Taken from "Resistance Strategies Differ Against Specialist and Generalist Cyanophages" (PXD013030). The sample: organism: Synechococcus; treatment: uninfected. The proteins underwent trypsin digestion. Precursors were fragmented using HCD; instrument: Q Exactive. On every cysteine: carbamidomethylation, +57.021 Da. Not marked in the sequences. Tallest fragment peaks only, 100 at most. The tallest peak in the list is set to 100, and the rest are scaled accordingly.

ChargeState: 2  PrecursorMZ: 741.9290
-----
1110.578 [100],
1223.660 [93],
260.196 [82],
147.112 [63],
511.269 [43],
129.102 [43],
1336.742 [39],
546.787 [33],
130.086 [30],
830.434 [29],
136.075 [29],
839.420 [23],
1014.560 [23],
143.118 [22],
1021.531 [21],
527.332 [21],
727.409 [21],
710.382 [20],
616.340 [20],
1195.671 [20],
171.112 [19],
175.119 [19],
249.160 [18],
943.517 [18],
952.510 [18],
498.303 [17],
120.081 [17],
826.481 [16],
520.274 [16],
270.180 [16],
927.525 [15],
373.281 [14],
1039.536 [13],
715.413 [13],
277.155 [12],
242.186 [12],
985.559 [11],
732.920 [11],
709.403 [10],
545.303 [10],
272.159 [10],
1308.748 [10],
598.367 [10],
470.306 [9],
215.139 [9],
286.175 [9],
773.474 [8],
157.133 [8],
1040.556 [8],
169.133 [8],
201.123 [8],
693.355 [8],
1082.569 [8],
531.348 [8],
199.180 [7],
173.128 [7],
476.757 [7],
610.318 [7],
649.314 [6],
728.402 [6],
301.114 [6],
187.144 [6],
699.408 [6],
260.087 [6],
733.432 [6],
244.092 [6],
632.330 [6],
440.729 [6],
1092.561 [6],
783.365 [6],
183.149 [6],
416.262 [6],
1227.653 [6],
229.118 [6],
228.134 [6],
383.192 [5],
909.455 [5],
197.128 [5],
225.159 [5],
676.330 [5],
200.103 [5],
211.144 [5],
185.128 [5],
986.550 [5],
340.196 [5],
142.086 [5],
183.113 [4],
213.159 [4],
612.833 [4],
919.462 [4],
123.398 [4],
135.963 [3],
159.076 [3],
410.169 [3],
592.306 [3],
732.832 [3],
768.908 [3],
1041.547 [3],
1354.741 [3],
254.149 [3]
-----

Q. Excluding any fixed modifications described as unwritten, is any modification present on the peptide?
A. Yes, acetylation on the N-terminus.

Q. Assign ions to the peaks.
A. 129.102 -> y1-H2O, 130.086 -> y1-NH3, 142.086 -> b1, 147.112 -> y1, 157.133 -> int AI-CO, 159.076 -> int SA, 185.128 -> int AI, 201.123 -> a2, 229.118 -> b2, 242.186 -> y2-H2O, 254.149 -> int ISA-H2O, 260.196 -> y2, 272.159 -> int ISA, 373.281 -> y3, 470.306 -> a4, 476.757 -> b8^2, 498.303 -> b4, 511.269 -> b9-H2O^2, 520.274 -> b9^2, 531.348 -> y5, 546.787 -> b10-H2O^2, 693.355 -> b6-NH3, 710.382 -> b6, 732.920 -> prec-H2O^2, 773.474 -> y7, 839.420 -> b7, 952.510 -> b8, 985.559 -> y9, 1021.531 -> b9-H2O, 1039.536 -> b9, 1092.561 -> b10-H2O, 1110.578 -> b10, 1195.671 -> a11, 1223.660 -> b11, 1308.748 -> a12, 1336.742 -> b12

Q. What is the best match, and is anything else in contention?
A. [Acetyl]-VSIRPDEISAILK
Confidence: secure, 99%

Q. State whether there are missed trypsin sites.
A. None were missed.

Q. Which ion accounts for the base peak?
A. Peak at m/z 1110.578, assigned b10: the first 10 residues (VSIRPDEISA), charge 1+.